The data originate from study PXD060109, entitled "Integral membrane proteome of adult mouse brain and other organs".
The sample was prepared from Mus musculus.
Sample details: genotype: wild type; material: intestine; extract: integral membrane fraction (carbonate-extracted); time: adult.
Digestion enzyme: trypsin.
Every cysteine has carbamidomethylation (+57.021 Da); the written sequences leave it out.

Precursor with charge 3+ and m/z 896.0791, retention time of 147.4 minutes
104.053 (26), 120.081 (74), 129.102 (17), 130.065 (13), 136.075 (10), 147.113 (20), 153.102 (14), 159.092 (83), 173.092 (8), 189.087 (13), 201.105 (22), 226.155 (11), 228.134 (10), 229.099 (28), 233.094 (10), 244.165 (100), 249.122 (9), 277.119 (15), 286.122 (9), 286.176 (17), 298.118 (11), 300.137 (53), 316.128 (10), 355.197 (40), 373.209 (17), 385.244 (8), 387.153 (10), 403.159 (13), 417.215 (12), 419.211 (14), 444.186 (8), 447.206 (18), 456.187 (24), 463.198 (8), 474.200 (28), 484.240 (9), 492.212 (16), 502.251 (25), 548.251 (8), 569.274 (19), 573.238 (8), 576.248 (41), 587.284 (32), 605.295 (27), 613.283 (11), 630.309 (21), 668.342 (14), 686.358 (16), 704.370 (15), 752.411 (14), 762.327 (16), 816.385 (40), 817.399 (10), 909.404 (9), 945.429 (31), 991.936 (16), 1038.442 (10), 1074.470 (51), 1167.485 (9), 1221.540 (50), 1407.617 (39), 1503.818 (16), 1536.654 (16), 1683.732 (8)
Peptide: STMTALVPMAFEWFEEWQEEPK
Assignment confidence: 0.99
PTMs: none
Molecular formula: C124H176N26O37S2
Backbone bonds with an ion: 16 of 21
Protein match: All-trans-retinol 13,14-reductase (Retsat, Q64FW2)
Taxon: Mus musculus
Order taken from the database: S1-T2, M3-A5, P8-A10
Explained peaks: Imm-M = 104.053; Imm-F = 120.081; y1-H2O = 129.102; y1 = 147.113; Imm-W = 159.092; internal-TA = 173.092; b2 = 189.087; internal-PM-CO = 201.105; y2-H2O = 226.155; internal-PM = 229.099; internal-TM = 233.094; y2 = 244.165; internal-FE-CO = 249.122; internal-FE = 277.119; internal-TAL = 286.176; internal-EW-H2O = 298.118; internal-PMA = 300.137; internal-EW = 316.128; y3-H2O = 355.197; y3 = 373.209; internal-TALV = 385.244; internal-QEE = 387.153; internal-MTAL = 417.215; internal-EWQ = 444.186; internal-PMAF = 447.206; internal-FEW = 463.198; b5-H2O = 474.200; y4-H2O = 484.240; b5 = 492.212; y4 = 502.251; internal-PMAFE = 576.248; b6-H2O = 587.284; b6 = 605.295; y5-NH3 = 613.283; y5 = 630.309; b7-H2O = 686.358; b7 = 704.370; internal-PMAFEW = 762.327; y6 = 816.385; y7 = 945.429; y15++ = 991.936; y8 = 1074.470; y9 = 1221.540; y10 = 1407.617; y11 = 1536.654; y12 = 1683.732